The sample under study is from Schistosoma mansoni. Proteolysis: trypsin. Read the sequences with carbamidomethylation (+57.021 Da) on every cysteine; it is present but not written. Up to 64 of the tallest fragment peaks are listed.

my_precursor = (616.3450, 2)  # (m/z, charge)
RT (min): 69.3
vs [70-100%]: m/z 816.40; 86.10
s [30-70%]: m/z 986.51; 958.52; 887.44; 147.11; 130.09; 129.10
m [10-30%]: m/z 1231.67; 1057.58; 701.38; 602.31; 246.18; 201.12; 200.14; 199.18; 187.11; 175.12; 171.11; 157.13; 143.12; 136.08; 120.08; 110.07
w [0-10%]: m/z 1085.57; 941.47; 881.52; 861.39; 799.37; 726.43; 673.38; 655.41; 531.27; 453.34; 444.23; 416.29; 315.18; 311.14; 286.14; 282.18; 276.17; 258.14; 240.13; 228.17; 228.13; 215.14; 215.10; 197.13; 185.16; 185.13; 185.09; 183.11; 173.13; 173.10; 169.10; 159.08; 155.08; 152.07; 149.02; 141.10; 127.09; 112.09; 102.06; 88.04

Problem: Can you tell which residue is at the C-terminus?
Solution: Residue: lysine (K).

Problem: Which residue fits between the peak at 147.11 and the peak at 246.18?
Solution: The observed gap, 99.07, agrees with the residue mass of valine (V), 99.07.

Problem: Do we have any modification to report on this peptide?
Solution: No modifications to list.

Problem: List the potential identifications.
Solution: RGVMSAVDAVVK
Confidence: 0.99

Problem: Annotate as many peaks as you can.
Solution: 88.04 imm(D); 112.09 imm(R-NH3); 129.10 y1-H2O+; 130.09 y1-NH3+; 147.11 y1+; 228.17 y2-H2O+; 240.13 int. SAV-H2O; 246.18 y2+; 258.14 int. SAV; 286.14 int. AVD; 416.29 y4+; 444.23 b4+; 531.27 b5+; 602.31 b6+; 673.38 a7+; 701.38 b7+; 799.37 b8-NH3+; 816.40 b8+; 887.44 b9+; 958.52 a10+; 986.51 b10+; 1057.58 y11-H2O+; 1085.57 b11+; 1231.67 prec+

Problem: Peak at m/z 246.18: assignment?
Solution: Assignment for m/z 246.18: y2+, i.e. the last 2 residues (VK), charge 1+.

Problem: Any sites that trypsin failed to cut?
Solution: Missed cleavages: 1; C-terminal to R1.